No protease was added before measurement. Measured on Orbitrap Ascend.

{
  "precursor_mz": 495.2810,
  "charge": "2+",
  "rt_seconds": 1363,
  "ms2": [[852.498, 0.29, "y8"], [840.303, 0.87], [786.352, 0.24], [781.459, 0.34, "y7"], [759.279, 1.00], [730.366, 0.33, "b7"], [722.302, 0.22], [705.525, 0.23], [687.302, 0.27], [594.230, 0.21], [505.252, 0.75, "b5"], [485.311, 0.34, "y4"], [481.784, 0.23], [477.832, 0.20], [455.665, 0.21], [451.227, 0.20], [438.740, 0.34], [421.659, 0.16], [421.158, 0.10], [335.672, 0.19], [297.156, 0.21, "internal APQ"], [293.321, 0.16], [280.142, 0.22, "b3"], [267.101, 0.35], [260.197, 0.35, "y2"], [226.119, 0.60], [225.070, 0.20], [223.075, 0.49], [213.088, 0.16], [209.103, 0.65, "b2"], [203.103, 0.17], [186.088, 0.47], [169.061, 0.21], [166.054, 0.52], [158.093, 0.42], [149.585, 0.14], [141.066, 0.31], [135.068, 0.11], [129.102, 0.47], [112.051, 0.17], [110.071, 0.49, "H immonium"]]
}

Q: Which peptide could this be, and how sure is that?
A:
* HAAPQPQKL [near certain]

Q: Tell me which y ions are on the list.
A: y2, y4, y7 and y8.

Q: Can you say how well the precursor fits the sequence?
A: The m/z calculates to 495.2800, so the error is +2.1 ppm.

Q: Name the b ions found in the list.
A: b2, b3, b5 and b7.